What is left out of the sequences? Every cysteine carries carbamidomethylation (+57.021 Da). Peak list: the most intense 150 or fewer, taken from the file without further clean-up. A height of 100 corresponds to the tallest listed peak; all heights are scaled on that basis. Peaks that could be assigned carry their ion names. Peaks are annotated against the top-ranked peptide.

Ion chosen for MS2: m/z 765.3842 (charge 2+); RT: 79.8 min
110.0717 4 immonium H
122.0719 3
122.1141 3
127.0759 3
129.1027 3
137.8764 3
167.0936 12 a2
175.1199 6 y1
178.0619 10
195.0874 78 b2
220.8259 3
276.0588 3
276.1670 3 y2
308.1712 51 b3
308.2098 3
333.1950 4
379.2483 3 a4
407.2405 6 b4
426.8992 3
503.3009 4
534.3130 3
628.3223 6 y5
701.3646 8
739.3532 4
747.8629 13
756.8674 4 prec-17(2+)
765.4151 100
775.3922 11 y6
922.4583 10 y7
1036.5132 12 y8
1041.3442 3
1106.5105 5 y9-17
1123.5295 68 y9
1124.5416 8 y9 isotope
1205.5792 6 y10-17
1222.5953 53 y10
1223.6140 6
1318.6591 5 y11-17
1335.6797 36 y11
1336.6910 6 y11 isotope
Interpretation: GHLVSNFFTNHTR [high]
PTMs: none
Monoisotopic mass: 1528.7535 Da
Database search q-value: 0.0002
Protein: Mitochondrial escape protein 2 (YME2, P32843)
Position in protein: 275-287
Organism: Saccharomyces cerevisiae
Observed mass: 1528.754 Da

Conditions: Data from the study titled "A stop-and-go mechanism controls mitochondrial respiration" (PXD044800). Sample: Saccharomyces cerevisiae. Protein digestion was performed with trypsin. Instrument: Orbitrap Exploris 480.